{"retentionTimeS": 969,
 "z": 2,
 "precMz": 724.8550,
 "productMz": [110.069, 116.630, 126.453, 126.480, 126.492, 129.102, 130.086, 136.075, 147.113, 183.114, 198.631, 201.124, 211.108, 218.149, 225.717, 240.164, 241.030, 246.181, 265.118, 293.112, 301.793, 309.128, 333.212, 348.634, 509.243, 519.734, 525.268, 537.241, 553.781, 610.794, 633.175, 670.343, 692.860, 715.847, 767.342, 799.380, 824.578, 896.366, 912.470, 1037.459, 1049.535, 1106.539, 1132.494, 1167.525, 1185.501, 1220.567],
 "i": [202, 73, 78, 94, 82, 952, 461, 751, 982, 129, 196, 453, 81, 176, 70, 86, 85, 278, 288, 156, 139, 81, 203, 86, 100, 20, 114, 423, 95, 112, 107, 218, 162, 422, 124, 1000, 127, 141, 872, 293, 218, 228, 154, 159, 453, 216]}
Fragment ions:
147.113 → y1 +K
246.181 → y2 +V
333.212 → y3 +S
670.343 → y6 +SSY
799.380 → y7 +E
912.470 → y8 +I
1049.535 → y9 +H
525.268 → y9^2+
1106.539 → y10 +G
553.781 → y10^2+
1220.567 → y11 +N
610.794 → y11^2+
537.241 → b5
129.102 → y1-H2O
130.086 → y1-NH3
211.108 → b2-H2O
1185.501 → b11-H2O
201.124 → a2
509.243 → a5
715.847 → parent-H2O^2+
309.128 → int. NGH
110.069 → Imm-H
136.075 → Imm-Y
Interpretation: EVNGHIESSYSVK
Estimated probability: 0.99
Other contenders: n/a
PTMs: none | Calculated monoisotopic mass: 1447.6943 Da | Mass error: +0.8 ppm | Share of listed intensity explained: 75% | Bond coverage: 9 of 12 | Protein: Branched-chain amino acid aminotransferase (SMACR_01473, A0A8S8ZVB6) | Organism: Sordaria macrospora | Observed mass: 1447.695 Da | Order taken from the database: E1-V2, S8-Y10

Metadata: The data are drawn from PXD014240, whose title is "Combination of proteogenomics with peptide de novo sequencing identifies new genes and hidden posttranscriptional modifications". This sample is of Sordaria macrospora origin. Digest: trypsin.